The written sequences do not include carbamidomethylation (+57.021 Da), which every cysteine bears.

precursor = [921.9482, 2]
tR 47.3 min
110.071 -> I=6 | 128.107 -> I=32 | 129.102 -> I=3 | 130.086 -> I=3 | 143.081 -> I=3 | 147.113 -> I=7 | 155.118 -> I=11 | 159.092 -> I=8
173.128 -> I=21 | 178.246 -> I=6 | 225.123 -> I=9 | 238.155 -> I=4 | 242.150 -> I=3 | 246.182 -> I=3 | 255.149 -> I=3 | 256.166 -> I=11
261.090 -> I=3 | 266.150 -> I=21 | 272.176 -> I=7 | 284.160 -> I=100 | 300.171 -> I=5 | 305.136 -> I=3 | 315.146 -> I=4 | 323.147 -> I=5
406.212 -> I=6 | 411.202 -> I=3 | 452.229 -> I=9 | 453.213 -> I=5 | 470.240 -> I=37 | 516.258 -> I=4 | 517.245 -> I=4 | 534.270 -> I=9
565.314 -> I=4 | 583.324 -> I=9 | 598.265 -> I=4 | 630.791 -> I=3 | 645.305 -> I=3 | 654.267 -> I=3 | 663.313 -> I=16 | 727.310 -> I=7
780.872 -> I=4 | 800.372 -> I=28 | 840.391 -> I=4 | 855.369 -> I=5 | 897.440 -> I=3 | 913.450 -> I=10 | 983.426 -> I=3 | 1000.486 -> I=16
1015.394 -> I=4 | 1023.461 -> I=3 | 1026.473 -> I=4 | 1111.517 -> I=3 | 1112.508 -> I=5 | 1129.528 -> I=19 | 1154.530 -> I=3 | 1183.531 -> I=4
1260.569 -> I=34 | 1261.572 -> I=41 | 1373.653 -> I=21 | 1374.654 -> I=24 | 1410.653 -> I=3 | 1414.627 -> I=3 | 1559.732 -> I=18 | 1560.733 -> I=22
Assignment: [Acetyl]-LQWIMESIHEQCVK
Reliability: 0.80
Annotation: 110.07 (imm(H)) | 128.11 (a(1)) | 129.10 (y(1)-H2O) | 130.09 (y(1)-NH3) | 147.11 (y(1)) | 159.09 (imm(W)) | 246.18 (y(2)) | 256.17 (a(2)) | 261.09 (ME internal) | 266.15 (b(2)-H2O) | 272.18 (WI-CO internal) | 284.16 (b(2)) | 300.17 (WI internal) | 315.15 (QW internal) | 406.21 (y(3)) | 452.23 (b(3)-H2O) | 453.21 (b(3)-NH3) | 470.24 (b(3)) | 516.26 (y(4)-H2O) | 517.25 (y(4)-NH3) | 534.27 (y(4)) | 565.31 (b(4)-H2O) | 583.32 (b(4)) | 630.79 (y(10)²⁺) | 645.31 (y(5)-H2O) | 663.31 (y(5)) | 800.37 (y(6)) | 913.45 (y(7)) | 1000.49 (y(8)) | 1111.52 (y(9)-H2O) | 1112.51 (y(9)-NH3) | 1129.53 (y(9)) | 1260.57 (y(10)) | 1261.57 (y(10) M+1) | 1373.65 (y(11)) | 1374.65 (y(11) M+1) | 1559.73 (y(12)) | 1560.73 (y(12) M+1)

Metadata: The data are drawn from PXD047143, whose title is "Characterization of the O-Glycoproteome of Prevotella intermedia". The sample comes from Prevotella intermedia ATCC 25611 = DSM 20706. The sample: strain: ATCC 25611. Digestion protease: trypsin. The experiment used Orbitrap Fusion Lumos as its mass spectrometer.